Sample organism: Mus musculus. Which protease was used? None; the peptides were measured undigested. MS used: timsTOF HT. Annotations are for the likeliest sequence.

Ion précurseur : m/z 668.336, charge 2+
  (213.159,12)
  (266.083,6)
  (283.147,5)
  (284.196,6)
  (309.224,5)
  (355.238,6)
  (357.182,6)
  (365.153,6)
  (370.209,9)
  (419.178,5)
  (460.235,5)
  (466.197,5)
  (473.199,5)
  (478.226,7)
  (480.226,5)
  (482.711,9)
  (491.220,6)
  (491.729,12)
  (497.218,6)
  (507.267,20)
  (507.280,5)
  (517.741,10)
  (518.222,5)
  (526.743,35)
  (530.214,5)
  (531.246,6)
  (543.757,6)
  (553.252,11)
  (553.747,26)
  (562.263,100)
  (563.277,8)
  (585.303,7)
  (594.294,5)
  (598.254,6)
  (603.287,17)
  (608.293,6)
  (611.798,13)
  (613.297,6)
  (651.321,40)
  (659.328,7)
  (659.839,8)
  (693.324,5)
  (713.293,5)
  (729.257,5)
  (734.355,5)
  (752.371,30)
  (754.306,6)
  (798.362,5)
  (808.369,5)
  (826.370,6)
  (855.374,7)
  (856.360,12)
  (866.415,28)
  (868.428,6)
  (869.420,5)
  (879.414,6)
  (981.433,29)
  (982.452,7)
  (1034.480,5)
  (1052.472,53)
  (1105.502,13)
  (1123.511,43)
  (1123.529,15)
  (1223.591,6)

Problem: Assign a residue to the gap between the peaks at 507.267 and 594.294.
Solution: gap=87.027; residue=serine (S); residue mass=87.032

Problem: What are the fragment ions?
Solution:
y11++ 562.263
y10+ 1052.472
y11+ 1123.511
y6+ 651.321
y10++ 526.743
y7+ 752.371
y9+ 981.433
y8+ 866.415
y11-NH3++ 553.747
y4+ 507.267
y12-NH3++ 603.287
y12++ 611.798
y11-H2O+ 1105.502
b2+ 213.159
y11-H2O++ 553.252
y10-H2O++ 517.741
y3+ 370.209
y9-NH3++ 482.711
p-H2O++ 659.328
y9++ 491.220
b4+ 355.238
b3+ 284.196
y7-H2O+ 734.355
y10-NH3++ 518.222
y10-H2O+ 1034.480
y5+ 594.294

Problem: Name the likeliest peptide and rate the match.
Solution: LVAADNTGSHTLH
Conf.: 0.99
Other candidates: -

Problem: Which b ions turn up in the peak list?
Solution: b2, b3 and b4.

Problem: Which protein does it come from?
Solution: RELT-like protein 1 (Rell1, Q8K2J7), residues 26 to 38.

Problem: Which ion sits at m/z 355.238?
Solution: For m/z 355.238, the assignment is b4+: the first 4 residues (LVAA), charge 1+.